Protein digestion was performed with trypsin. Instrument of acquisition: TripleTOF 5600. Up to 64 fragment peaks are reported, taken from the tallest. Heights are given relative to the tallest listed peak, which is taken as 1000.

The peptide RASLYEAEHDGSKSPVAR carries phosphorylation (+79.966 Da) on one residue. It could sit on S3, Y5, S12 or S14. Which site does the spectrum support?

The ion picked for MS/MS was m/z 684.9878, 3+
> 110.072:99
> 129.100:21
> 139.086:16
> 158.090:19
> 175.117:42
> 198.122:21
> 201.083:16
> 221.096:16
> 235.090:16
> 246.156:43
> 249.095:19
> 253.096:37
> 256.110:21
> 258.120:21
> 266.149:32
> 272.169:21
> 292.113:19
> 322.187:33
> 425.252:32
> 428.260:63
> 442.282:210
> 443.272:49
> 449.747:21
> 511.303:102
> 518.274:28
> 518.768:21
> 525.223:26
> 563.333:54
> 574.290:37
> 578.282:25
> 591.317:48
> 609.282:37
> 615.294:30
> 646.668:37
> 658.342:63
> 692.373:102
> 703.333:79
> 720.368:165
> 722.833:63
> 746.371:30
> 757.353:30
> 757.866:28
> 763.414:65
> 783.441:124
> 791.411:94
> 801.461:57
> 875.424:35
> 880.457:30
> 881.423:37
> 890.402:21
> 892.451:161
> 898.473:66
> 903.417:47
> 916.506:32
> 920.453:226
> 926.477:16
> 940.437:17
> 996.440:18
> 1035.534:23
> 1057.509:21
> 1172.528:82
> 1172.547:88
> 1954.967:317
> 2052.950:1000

The site turns out to be S14: RASLYEAEHDGSKS(ph)PVAR. The observation of y5 at 609.282 and b13++ at 722.833 is consistent with S14 and inconsistent with S12. S14 accounts for b6 at 720.368, b7 at 791.411 and b8 at 920.453, which Y5 cannot do. Agreement with b6 at 720.368, b7 at 791.411 and b8 at 920.453 is found for S14 but not for S3.

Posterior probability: 0.98
Identified fragments: immonium H at 110.072 | b3++ at 158.090 | y1 at 175.117 | y2 at 246.156 | y4-NH3 at 425.252 | b4 at 428.260 | y4 at 442.282 | y9-H3PO4++ at 449.747 | y5-H3PO4 at 511.303 | y10-H3PO4++ at 518.274 | a5 at 563.333 | b5-NH3 at 574.290 | b5 at 591.317 | y5 at 609.282 | a6 at 692.373 | b6-NH3 at 703.333 | b6 at 720.368 | b13++ at 722.833 | b14-H3PO4++ at 757.353 | a7 at 763.414 | y8-H3PO4 at 783.441 | b7 at 791.411 | y8 at 881.423 | a8 at 892.451 | y9-H3PO4 at 898.473 | b8-NH3 at 903.417 | b8 at 920.453 | y9 at 996.440 | y10-H3PO4 at 1035.534 | b9 at 1057.509 | b10 at 1172.528 | prec at 2052.950